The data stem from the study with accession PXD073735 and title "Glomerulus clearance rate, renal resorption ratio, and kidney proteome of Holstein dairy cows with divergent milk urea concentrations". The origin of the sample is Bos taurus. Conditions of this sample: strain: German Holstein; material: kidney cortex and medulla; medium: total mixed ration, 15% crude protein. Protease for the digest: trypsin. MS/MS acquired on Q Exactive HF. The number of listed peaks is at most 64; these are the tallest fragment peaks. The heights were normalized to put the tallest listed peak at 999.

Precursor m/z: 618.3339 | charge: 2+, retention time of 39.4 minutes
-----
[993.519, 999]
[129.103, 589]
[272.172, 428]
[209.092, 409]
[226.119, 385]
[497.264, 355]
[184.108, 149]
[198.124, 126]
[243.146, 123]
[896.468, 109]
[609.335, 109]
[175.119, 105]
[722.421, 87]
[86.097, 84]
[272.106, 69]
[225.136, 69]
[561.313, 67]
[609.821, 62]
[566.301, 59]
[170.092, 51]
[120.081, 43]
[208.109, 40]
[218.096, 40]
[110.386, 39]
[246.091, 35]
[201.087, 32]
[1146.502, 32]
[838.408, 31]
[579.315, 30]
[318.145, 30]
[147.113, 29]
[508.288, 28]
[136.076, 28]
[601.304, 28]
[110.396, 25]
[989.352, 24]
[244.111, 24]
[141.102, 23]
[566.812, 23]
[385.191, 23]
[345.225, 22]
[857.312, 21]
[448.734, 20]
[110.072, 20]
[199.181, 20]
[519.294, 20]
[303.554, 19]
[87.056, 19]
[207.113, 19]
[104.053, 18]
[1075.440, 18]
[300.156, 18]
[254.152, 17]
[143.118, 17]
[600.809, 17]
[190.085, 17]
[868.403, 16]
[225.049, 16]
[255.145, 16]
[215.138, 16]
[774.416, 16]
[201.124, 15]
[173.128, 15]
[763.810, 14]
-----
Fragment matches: y1 at 175.119, y3 at 345.225, y4 at 508.288, y5 at 609.335, y6 at 722.421, y7 at 896.468, y7^2 at 448.734, y8 at 993.519, y8^2 at 497.264, y9^2 at 561.313, b2 at 243.146, b2-H2O at 225.136, b2-NH3 at 226.119, a1 at 87.056, p-NH3^2 at 609.821, internal-IT at 215.138, internal-PC[Propionamide]-CO at 244.111, internal-PC[Propionamide] at 272.106, internal-PC[Propionamide]I at 385.191, Imm-L/I at 86.097, Imm-Y at 136.076
Assignment: NKPC[Propionamide]ITYGLR - 99%
PTMs: propionamide on C4; Formula: C54H90N16O15S; Calculated mass: 1234.6492 Da; Bond coverage: 8 of 9; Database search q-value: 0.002; From protein: Cytosolic non-specific dipeptidase (CNDP2, Q3ZC84); Protein's organism: Bos taurus; Observed mass: 1234.653 Da